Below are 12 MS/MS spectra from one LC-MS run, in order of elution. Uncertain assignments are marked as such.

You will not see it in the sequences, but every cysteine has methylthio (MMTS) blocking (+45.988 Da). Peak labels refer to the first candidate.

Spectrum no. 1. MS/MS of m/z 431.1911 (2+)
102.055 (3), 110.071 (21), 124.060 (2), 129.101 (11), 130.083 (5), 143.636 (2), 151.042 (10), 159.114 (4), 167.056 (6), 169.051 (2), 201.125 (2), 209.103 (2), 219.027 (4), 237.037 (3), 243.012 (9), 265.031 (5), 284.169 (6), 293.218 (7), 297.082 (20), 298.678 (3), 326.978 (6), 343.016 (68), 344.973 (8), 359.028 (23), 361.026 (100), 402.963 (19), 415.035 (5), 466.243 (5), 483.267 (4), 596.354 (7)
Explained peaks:
110.071	imm(H)
129.101	y(1)-H2O
596.354	y(5)
284.169	y(2)
466.243	y(4)-NH3
265.031	b(2)
483.267	y(4)
237.037	a(2)
298.678	y(5)^2
Best match: CDLQAHK via the M+1 peak
Posterior probability: 0.60
Competing matches: another sequence or form (prob. 0.40)
Neutral mass: 860.368 Da (M+1 peak)

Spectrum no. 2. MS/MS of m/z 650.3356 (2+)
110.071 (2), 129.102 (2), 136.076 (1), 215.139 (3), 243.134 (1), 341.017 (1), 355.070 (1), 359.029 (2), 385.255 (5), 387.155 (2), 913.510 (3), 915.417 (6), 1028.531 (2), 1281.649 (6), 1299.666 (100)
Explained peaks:
1299.666	parent
915.417	b(8)
385.255	y(3)
913.510	y(8)
1028.531	y(9)
Best match: RDN(deam)GVKEDIPR
Posterior probability: 0.90
Molecular formula: C53H90N18O20
Bond coverage: 3 of 10
Neutral mass: 1298.657 Da

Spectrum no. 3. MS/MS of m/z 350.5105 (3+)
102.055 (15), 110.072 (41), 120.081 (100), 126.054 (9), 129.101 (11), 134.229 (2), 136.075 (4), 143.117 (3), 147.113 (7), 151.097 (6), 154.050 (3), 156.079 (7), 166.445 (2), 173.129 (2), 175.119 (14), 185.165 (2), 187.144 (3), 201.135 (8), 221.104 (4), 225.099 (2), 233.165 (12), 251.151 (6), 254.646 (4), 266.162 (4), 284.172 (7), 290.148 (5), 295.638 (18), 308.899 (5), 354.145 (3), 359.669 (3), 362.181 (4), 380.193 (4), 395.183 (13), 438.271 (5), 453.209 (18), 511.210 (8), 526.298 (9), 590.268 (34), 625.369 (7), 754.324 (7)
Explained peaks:
120.081	imm(F)
110.072	imm(H)
590.268	y(4)
453.209	y(3)
295.638	y(4)^2
175.119	y(1)
395.183	y(6)^2
233.165	a(2)
290.148	y(2)
136.075	imm(Y)
359.669	y(5)^2
Best match: FLAQHYDR
Posterior probability: 0.99
Molecular formula: C48H68N14O13
Bond coverage: 6 of 7
Neutral mass: 1048.510 Da

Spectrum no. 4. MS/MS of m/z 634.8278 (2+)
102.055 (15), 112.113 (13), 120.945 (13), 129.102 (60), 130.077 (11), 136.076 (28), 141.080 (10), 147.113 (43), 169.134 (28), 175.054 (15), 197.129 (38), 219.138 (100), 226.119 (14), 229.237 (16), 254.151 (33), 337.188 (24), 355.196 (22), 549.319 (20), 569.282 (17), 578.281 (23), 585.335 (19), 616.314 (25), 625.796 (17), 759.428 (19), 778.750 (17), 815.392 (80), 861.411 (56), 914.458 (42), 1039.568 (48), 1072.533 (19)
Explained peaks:
815.392	y(7)
129.102	y(1)-H2O
147.113	y(1)
914.458	y(8)
197.129	b(2)
254.151	b(3)
169.134	a(2)
337.188	b(4)-H2O
355.196	b(4)
585.335	y(5)
1072.533	y(10)
112.113	a(1)
Best match: (+26)-LGGTVDDTHTVK
Posterior probability: 0.65
Competing matches: another sequence or form (prob. 0.35)
Neutral mass: 1267.641 Da

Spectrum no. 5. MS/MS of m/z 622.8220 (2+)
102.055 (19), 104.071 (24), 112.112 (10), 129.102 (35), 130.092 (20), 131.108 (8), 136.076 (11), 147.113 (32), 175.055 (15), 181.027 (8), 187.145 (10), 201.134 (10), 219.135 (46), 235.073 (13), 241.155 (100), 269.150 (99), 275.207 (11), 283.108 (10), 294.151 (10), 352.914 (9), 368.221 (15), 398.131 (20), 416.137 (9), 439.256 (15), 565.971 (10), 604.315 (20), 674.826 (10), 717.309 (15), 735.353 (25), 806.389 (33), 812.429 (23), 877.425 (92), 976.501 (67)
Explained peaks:
241.155	a(2)
269.150	b(2)
877.425	y(8)
976.501	y(9)
129.102	y(1)-H2O
806.389	y(7)
147.113	y(1)
735.353	y(6)
102.055	imm(E)
439.256	b(4)
368.221	b(3)
275.207	y(2)
Best match: (+26)-ELVAASEDEKK
Posterior probability: 0.90
Bond coverage: 6 of 10
Neutral mass: 1243.629 Da

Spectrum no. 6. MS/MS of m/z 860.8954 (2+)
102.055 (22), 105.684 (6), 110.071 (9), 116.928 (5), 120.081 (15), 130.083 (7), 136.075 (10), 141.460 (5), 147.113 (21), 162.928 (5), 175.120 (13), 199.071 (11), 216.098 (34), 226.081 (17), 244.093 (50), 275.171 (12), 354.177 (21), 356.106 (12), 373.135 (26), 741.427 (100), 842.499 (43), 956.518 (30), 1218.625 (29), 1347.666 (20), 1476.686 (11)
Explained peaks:
741.427	y(6)
244.093	b(2)
216.098	a(2)
956.518	y(8)
1218.625	y(10)
373.135	b(3)
102.055	imm(E)
147.113	y(1)
354.177	int. PQQ
1347.666	y(11)
226.081	b(2)-H2O
120.081	imm(F)
275.171	y(2)
356.106	b(3)-NH3
1476.686	y(12)
Best match: NEEEDFNTPQQLQK via the M+1 peak
Posterior probability: 0.99
Molecular formula: C72H110N20O29
Bond coverage: 7 of 13
Neutral mass: 1719.776 Da (M+1 peak)

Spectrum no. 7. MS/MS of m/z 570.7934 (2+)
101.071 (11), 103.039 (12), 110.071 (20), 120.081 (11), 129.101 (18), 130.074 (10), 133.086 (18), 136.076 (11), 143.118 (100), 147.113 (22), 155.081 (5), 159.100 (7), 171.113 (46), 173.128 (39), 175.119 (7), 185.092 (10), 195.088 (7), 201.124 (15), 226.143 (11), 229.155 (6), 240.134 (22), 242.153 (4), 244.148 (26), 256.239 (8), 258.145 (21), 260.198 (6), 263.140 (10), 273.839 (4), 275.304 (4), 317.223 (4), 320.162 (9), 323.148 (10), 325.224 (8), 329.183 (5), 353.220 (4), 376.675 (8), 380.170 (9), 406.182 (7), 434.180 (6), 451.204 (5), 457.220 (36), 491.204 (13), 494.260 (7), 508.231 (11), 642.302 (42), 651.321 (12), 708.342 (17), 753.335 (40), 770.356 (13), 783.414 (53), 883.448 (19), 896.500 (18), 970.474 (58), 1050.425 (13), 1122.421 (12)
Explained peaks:
143.118	a(2)
970.474	y(9)
171.113	b(2)
642.302	y(6)
753.335	y(7)-NH3
173.128	int. SL-CO
457.220	y(4)
240.134	b(3)-H2O
258.145	b(3)
110.071	imm(H)
883.448	y(8)
201.124	int. SL
770.356	y(7)
120.081	imm(F)
101.071	imm(Q)
323.148	int. GQH
263.140	y(2)
320.162	y(3)
380.170	int. GQHG
195.088	int. HG
155.081	int. GP
329.183	int. SLQ
451.204	int. QGQH
353.220	b(4)-H2O
Best match: AVSLQGQHGPF
Posterior probability: 0.99
Molecular formula: C51H77N15O15
Bond coverage: 7 of 10
Neutral mass: 1139.572 Da

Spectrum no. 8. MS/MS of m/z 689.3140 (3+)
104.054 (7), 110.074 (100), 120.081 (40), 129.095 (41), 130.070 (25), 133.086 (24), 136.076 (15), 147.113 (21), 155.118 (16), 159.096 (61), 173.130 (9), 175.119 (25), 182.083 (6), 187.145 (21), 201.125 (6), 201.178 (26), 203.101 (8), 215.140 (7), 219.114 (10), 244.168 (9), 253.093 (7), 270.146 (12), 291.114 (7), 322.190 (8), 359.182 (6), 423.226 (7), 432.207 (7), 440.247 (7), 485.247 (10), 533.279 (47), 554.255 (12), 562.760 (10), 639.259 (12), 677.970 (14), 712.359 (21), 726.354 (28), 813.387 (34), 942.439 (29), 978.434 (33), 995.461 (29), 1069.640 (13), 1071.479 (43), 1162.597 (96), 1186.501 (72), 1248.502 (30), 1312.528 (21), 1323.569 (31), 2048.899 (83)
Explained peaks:
110.074	imm(H)
1186.501	y(9)
1071.479	y(8)
120.081	imm(F)
813.387	y(6)
978.434	b(9)-NH3
1323.569	y(10)
942.439	y(7)
995.461	b(9)
726.354	b(7)-NH3
175.119	y(1)
155.118	b(1)
554.255	b(5)-NH3
270.146	b(2)
562.760	b(10)^2
322.190	y(2)
104.054	imm(M)
253.093	int. HD
432.207	b(8)-NH3^2
423.226	b(4)-NH3
440.247	b(4)
Best match: (+26)-KDGLMATHDEETENFFR
Posterior probability: 0.90
Bond coverage: 10 of 16
Neutral mass: 2064.920 Da

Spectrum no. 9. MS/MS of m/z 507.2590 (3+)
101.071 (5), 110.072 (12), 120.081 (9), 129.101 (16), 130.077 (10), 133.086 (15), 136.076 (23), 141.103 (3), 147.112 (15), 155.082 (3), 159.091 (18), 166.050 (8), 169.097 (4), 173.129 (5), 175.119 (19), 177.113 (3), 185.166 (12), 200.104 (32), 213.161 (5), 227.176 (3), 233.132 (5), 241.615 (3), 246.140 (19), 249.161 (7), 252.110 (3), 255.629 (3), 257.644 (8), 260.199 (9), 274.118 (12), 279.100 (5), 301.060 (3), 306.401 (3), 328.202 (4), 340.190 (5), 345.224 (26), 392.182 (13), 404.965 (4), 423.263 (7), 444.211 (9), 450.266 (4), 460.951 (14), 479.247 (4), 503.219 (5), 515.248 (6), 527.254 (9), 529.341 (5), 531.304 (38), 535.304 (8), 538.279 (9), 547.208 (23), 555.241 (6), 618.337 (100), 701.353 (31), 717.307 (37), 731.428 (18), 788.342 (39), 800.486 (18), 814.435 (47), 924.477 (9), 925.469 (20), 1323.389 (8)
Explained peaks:
618.337	y(5)
788.342	b(8)
531.304	y(4)
717.307	b(7)
345.224	y(3)
175.119	y(1)
159.091	imm(W)
274.118	int. SW
444.211	b(4)
538.279	y(10)^2
257.644	y(4)-NH3^2
515.248	b(5)
328.202	y(3)-NH3
Best match: KAEDASDALSWVAR via the M+1 peak
Posterior probability: 0.99
Molecular formula: C65H103N19O23
Bond coverage: 8 of 13
Neutral mass: 1518.755 Da (M+1 peak)

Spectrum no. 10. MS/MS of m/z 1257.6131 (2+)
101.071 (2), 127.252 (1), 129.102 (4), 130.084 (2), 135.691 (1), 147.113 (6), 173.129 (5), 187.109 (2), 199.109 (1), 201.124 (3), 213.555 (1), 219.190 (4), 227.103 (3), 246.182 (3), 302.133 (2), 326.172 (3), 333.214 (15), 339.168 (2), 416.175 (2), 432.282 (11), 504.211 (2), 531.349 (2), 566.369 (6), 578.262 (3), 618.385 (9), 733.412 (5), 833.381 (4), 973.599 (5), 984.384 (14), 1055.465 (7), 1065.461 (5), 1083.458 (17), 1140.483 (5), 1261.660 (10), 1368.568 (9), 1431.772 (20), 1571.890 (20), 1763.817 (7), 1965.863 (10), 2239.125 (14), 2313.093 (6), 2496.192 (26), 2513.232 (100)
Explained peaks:
1431.772	y(14)
1083.458	b(10)
333.214	y(3)
984.384	b(9)
432.282	y(4)
1965.863	b(19)-H2O
1261.660	y(12)
1368.568	b(13)
618.385	y(6)
1055.465	a(10)
1763.817	b(17)-H2O
147.113	y(1)
733.412	y(7)
1140.483	b(11)
173.129	a(2)
1065.461	b(10)-H2O
129.102	y(1)-H2O
201.124	b(2)
246.182	y(2)
187.109	int. SV
531.349	y(5)
504.211	b(5)
302.133	int. SVD
416.175	int. NSVD
Best match: SLGDMNDNHVGIDINSVDSVVSVK
Posterior probability: 0.99
Molecular formula: C104H172N30O40S
Bond coverage: 14 of 23
Neutral mass: 2513.212 Da

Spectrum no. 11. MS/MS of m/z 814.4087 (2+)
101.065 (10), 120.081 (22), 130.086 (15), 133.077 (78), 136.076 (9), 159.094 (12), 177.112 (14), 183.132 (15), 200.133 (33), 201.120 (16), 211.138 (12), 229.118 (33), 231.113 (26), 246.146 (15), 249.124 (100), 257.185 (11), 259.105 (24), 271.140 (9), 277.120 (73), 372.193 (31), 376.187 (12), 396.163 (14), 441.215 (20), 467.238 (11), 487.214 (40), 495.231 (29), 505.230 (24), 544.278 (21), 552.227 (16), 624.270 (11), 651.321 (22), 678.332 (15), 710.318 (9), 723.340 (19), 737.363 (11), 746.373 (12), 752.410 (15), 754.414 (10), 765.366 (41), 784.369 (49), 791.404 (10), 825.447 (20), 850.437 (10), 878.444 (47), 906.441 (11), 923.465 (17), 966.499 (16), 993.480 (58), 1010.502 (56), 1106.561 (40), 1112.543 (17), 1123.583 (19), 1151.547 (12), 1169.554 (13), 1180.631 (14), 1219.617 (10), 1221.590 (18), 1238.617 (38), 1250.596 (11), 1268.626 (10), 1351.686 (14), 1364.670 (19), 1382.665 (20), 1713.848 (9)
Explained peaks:
249.124	a(2)
277.120	b(2)
993.480	y(10)-NH3
1010.502	y(10)
1106.561	y(11)-NH3
487.214	b(4)-H2O
1238.617	y(12)
229.118	y(2)-NH3
372.193	b(3)-H2O
505.230	b(4)
259.105	b(2)-H2O
120.081	imm(F)
1382.665	b(13)
1123.583	y(11)
1364.670	b(13)-H2O
1221.590	y(12)-NH3
1112.543	b(10)
923.465	y(9)
246.146	y(2)
752.410	y(7)
1351.686	y(13)
396.163	int. SGNH
1169.554	b(11)
376.187	int. FLD
1151.547	b(11)-H2O
906.441	y(9)-NH3
1250.596	b(12)-H2O
1268.626	b(12)
271.140	int. GVN
Best match: EFLDISGNHVGVNIN
Posterior probability: 0.99
Molecular formula: C71H110N20O24
Bond coverage: 10 of 14
Neutral mass: 1626.803 Da

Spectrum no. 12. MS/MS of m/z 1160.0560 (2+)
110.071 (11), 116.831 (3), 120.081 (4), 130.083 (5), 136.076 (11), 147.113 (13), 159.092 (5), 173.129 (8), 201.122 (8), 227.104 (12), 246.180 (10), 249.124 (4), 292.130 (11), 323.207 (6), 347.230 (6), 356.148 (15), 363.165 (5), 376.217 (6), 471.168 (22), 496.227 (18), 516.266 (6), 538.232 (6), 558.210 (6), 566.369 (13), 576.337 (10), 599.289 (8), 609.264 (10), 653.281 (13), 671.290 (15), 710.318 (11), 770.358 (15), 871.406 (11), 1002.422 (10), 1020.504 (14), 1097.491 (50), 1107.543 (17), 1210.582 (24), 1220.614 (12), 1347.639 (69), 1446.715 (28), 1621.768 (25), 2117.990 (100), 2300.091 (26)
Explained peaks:
1347.639	y(12)
1097.491	y(10)
1446.715	y(13)
1210.582	y(11)
496.227	y(4)
1107.543	b(10)
671.290	b(6)
356.148	int. PEE
653.281	b(6)-H2O
147.113	y(1)
1220.614	b(11)
227.104	int. PE
871.406	b(8)
110.071	imm(H)
246.180	y(2)
173.129	a(2)
201.122	b(2)
347.230	y(3)
Best match: VTPEEDSLVHISQASLDCTVK via the M+2 peak
Posterior probability: 0.99
Molecular formula: C97H161N25O36S2
Bond coverage: 10 of 20
Neutral mass: 2318.097 Da (M+2 peak)

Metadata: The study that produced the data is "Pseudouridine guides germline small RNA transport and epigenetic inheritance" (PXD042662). The sample derives from Arabidopsis thaliana. Anti-GFP magnetic bead co-IP from GFP-NHP2 or Col-0 tissue; in-solution trypsin digestion (TCEP, MMTS); Evosep One 88 min gradient on C18 column; Orbitrap Exploris 480, positive mode DDA, HCD. Recorded for this sample: extract: anti-GFP immunoprecipitation. The digestion used trypsin. Note that the instrument was Orbitrap Exploris 480.